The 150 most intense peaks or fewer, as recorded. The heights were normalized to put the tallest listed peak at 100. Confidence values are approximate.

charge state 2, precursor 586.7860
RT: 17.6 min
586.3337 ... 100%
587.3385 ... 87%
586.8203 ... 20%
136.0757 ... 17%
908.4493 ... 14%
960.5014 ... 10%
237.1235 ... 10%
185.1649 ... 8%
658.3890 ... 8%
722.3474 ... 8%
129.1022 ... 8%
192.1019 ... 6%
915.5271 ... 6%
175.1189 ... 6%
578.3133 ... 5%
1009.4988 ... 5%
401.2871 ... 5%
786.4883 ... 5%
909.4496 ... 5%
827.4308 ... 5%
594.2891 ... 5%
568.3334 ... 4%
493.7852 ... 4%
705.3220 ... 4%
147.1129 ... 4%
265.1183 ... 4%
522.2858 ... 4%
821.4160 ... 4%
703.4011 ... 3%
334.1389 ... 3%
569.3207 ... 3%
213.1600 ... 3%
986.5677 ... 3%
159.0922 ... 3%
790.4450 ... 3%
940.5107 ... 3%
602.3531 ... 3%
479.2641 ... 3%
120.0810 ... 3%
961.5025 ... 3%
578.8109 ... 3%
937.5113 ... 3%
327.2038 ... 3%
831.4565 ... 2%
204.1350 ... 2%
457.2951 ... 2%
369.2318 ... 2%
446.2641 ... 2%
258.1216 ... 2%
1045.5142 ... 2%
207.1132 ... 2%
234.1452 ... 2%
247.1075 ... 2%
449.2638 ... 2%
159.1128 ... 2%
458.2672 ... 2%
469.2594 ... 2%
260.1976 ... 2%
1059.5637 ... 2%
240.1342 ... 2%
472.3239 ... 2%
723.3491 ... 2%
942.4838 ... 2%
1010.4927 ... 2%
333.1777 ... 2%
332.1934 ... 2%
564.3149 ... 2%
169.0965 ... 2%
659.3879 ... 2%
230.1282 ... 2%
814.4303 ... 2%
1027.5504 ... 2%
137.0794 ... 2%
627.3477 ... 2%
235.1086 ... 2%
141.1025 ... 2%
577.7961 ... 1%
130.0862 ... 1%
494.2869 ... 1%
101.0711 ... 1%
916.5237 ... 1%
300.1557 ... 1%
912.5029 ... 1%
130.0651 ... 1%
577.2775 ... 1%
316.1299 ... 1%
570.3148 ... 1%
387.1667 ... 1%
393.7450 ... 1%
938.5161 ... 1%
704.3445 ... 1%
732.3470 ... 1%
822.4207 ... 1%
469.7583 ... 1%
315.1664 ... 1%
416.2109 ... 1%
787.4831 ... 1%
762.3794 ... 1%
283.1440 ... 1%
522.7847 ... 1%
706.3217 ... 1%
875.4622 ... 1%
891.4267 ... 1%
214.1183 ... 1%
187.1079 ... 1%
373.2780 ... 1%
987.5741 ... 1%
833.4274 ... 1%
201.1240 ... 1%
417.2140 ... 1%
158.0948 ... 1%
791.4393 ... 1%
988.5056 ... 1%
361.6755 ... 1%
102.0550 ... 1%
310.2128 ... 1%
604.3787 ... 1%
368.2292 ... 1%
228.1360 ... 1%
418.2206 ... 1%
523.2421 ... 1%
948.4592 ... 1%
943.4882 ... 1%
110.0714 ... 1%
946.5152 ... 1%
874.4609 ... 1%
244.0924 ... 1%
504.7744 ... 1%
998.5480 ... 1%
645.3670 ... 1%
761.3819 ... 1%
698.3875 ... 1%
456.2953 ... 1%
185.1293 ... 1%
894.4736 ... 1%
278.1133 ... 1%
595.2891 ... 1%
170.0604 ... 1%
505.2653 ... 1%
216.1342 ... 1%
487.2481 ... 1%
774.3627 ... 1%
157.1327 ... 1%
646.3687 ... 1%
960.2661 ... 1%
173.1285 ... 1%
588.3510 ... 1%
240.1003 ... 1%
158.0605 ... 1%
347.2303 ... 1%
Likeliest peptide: YTSVQDFQGK - 0.99
Mods: none
Molecular formula: C52H77N13O18
Calculated monoisotopic mass: 1171.5510 Da
Matched intensity: 21%
Bond coverage: 9 of 9
Neutral mass: 1171.557 Da
Stretches of unproven order: none
Assigned peaks:
101.0711  immonium Q
120.0810  immonium F
129.1022  y1-H2O
130.0862  y1-NH3
136.0757  immonium Y
137.0794  immonium Y isotope
147.1129  y1
187.1079  y2-NH3
204.1350  y2
237.1235  a2
247.1075  b2-H2O
265.1183  b2
315.1664  y3-NH3
332.1934  y3
334.1389  b3-H2O
361.6755  y6++
479.2641  y4
594.2891  y5
595.2891  y5 isotope
705.3220  y6-NH3
706.3217  y6-NH3 isotope
722.3474  y6
723.3491  y6 isotope
821.4160  y7
822.4207  y7 isotope
891.4267  y8-NH3
908.4493  y8
909.4496  y8 isotope
1009.4988  y9
Likely interfering peptide: LREIDAELSK, charge 2, m/z 587.33; its peaks: y2 234.1452, y3 347.2303, b5 627.3477, b6 698.3875, b7 827.4308, b8 940.5107, b9 1027.5504

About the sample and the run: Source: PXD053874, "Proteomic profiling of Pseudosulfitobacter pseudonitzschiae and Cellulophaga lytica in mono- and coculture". The study covers Cellulophaga lytica and Pseudosulfitobacter pseudonitzschiae. Recorded for this sample: material: cells from agar colonies; medium: RMAR agar (1.2% agar). The digestion used trypsin. MS instrument: Orbitrap Exploris 480 | fragmentation: HCD.